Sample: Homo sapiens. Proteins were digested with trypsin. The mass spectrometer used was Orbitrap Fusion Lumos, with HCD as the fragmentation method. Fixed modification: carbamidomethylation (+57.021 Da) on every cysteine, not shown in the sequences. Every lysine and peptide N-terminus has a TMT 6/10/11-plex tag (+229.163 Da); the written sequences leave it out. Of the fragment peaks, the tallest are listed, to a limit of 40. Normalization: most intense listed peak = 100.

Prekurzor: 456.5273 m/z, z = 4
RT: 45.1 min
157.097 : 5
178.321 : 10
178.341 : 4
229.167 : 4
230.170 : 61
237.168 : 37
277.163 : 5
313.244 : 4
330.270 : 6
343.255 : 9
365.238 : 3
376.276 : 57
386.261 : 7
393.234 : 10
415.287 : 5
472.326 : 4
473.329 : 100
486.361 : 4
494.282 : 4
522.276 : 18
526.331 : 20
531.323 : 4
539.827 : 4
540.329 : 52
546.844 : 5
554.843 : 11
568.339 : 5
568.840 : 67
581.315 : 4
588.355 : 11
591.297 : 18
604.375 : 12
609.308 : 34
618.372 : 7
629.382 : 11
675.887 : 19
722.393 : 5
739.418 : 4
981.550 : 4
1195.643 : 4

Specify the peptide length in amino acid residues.
It contains 10 residues.

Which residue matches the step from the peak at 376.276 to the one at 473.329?
The difference is 97.053, which corresponds to proline (P), residue mass 97.053.

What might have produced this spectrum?
- YESLKGVDPK 0.99

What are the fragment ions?
internal GV: 157.097
cleaved tag: 230.170
y2^2: 237.168
a1: 365.238
y1: 376.276
b1: 393.234
internal KG: 415.287
y2: 473.329
a2: 494.282
b2: 522.276
b5-H2O^2: 531.323
b5^2: 540.329
b6^2: 568.840
a3: 581.315
y3: 588.355
b3-H2O: 591.297
b3: 609.308
b7^2: 618.372
internal KGVD: 629.382
b8^2: 675.887
b4: 722.393